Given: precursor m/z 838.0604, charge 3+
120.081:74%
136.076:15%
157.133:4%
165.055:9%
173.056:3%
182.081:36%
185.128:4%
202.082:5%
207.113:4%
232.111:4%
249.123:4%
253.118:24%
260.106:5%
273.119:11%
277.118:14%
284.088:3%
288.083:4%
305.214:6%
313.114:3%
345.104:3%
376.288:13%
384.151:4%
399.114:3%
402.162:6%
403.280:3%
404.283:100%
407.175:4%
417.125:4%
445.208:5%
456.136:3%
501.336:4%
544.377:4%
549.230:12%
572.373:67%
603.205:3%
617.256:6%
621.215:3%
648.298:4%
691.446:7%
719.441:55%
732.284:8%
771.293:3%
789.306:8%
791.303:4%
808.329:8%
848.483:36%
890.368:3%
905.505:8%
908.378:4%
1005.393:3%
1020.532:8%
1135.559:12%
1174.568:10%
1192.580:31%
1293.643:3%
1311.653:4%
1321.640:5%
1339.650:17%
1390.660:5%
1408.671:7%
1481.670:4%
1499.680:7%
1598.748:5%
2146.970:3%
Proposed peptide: (+304.21)-VPAFEGDDGFC(+57.02)VFESNAIAY
Match confidence: 99%
Also possible: n/a
PTMs: a TMTpro tag on the N-terminus and carbamidomethylation on C11; Monoisotopic mass: 2511.1589 Da; Mass error: +0.2 ppm; Bond coverage: 15 of 19; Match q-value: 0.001; Order not fixed by the main ion series: F13-A17
Marked peaks:
120.081:74% <imm F>
136.076:15% <imm Y>
157.133:4% <int. AI-CO>
165.055:9% <none>
173.056:3% <int. GD>
182.081:36% <y1>
185.128:4% <int. AI>
202.082:5% <int. SN>
207.113:4% <none>
232.111:4% <int. C(+57.02)V-CO>
249.123:4% <int. FE-CO>
253.118:24% <y2>
260.106:5% <int. C(+57.02)V>
273.119:11% <int. SNA>
277.118:14% <int. FE>
284.088:3% <none>
288.083:4% <int. GDD>
305.214:6% <cleaved tag>
313.114:3% <none>
345.104:3% <int. GDDG>
376.288:13% <a1>
384.151:4% <none>
399.114:3% <none>
402.162:6% <int. ESNA>
403.280:3% <none>
404.283:100% <b1>
407.175:4% <int. FC(+57.02)V>
417.125:4% <int. EGDD>
445.208:5% <int. PAFE>
456.136:3% <none>
501.336:4% <b2>
544.377:4% <a3>
549.230:12% <none>
572.373:67% <b3>
603.205:3% <none>
617.256:6% <int. PAFEGD>
621.215:3% <none>
648.298:4% <none>
691.446:7% <a4>
719.441:55% <b4>
732.284:8% <none>
771.293:3% <none>
789.306:8% <none>
791.303:4% <none>
808.329:8% <none>
848.483:36% <b5>
890.368:3% <none>
905.505:8% <b6>
908.378:4% <none>
1005.393:3% <none>
1020.532:8% <b7>
1135.559:12% <b8>
1174.568:10% <b9-H2O>
1192.580:31% <b9>
1293.643:3% <none>
1311.653:4% <a10>
1321.640:5% <b10-H2O>
1339.650:17% <b10>
1390.660:5% <none>
1408.671:7% <none>
1481.670:4% <b11-H2O>
1499.680:7% <b11>
1598.748:5% <b12>
2146.970:3% <b17>

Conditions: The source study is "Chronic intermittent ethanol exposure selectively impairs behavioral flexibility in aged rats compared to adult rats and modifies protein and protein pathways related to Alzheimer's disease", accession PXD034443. organism=Rattus norvegicus. The sample: material: hippocampus; time: young adult (8 weeks old at start); tmt mix: ethanol gavage and water gavage rats; fraction: 18. The protease here was trypsin. Tandem mass spectra were obtained on Q Exactive HF.